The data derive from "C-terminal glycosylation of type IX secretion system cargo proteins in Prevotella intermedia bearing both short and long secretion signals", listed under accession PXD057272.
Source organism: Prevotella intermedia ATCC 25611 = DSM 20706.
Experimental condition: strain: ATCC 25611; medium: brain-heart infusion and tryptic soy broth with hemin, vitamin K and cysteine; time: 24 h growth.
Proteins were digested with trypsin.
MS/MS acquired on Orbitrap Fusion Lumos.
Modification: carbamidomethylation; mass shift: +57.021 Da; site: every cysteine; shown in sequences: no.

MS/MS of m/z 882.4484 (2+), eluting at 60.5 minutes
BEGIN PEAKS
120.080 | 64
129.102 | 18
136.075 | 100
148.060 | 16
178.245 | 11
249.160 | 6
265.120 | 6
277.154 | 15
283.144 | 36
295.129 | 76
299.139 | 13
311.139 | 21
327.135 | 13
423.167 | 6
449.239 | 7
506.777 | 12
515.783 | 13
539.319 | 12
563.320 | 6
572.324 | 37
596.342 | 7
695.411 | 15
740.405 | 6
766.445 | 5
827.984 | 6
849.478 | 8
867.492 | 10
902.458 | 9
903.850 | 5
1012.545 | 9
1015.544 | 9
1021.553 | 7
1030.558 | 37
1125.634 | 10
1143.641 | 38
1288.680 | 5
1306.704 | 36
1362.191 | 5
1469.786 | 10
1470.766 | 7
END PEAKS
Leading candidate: no peptide assigned
Measured neutral mass: 1762.882 Da